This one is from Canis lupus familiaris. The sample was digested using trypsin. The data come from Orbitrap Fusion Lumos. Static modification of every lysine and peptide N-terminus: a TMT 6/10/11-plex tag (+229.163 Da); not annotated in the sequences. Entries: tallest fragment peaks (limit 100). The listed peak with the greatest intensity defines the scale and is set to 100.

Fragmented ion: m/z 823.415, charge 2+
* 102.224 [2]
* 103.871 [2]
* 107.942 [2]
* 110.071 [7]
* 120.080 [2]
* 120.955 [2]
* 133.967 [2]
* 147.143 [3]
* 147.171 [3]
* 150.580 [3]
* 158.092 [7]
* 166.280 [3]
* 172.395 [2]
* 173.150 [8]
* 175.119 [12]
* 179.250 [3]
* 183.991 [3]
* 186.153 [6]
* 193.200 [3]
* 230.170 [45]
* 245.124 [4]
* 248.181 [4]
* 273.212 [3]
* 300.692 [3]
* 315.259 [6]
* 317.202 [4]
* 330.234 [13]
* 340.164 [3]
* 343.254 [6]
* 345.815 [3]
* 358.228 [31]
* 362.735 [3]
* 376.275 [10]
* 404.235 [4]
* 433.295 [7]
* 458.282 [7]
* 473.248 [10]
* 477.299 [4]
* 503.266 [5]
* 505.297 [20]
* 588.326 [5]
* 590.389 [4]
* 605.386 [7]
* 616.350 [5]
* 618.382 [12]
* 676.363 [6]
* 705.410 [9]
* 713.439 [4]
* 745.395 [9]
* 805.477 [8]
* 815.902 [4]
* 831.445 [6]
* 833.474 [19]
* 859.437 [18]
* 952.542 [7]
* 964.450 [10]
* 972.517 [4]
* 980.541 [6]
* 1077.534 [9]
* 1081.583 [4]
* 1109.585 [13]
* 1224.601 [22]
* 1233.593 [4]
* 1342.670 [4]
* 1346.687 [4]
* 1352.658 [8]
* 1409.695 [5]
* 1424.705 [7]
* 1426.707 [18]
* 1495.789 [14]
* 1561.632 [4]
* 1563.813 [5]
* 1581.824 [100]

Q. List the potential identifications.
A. QFLSQFEM(+15.99)QSR - confident, 99%

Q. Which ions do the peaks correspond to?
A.
m/z 120.080: F immonium
m/z 158.092: y_1-NH3
m/z 175.119: y_1
m/z 230.170: tag ion
m/z 245.124: y_2-NH3
m/z 330.234: a_1
m/z 358.228: b_1
m/z 473.248: y_4-CH4SO
m/z 477.299: a_2
m/z 505.297: b_2
m/z 590.389: a_3
m/z 618.382: b_3
m/z 705.410: b_4
m/z 805.477: a_5
m/z 833.474: b_5
m/z 952.542: a_6
m/z 964.450: y_8-CH4SO
m/z 980.541: b_6
m/z 1077.534: y_9-CH4SO
m/z 1081.583: a_7
m/z 1109.585: b_7
m/z 1224.601: y_10-CH4SO

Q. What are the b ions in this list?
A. b1, b2, b3, b4, b5, b6 and b7.

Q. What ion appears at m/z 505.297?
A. m/z 505.297, ion b_2, the first 2 residues (QF), charge 1+.